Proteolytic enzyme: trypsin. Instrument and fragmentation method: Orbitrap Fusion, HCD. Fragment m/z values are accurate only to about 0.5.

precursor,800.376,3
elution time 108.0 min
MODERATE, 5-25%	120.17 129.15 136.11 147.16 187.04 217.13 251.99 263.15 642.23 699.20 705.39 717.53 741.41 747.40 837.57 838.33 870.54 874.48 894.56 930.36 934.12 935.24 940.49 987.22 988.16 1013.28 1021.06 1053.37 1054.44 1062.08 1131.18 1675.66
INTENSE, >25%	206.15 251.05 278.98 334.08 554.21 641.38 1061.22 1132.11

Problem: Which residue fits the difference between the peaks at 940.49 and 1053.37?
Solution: The gap is 112.88, which matches leucine or isoleucine (L/I), residue mass 113.08.

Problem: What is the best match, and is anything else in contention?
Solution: MFFDALYDEDVIKEEPFYK
Confidence in the match: 99%

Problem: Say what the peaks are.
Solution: 120.17 = immonium F, 129.15 = y1-H2O, 136.11 = immonium Y, 147.16 = y1, 251.05 = a2, 278.98 = b2, 554.21 = y4, 699.20 = y11++, 747.40 = y12-H2O++, 838.33 = y13++, 894.56 = y14++, 930.36 = y15++, 940.49 = y7, 987.22 = y16++, 1053.37 = y8, 1061.22 = y17++

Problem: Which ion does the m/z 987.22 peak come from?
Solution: m/z 987.22 is labelled y16++, which refers to the last 16 residues (DALYDEDVIKEEPFYK), charge 2+.

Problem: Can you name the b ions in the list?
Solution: b2.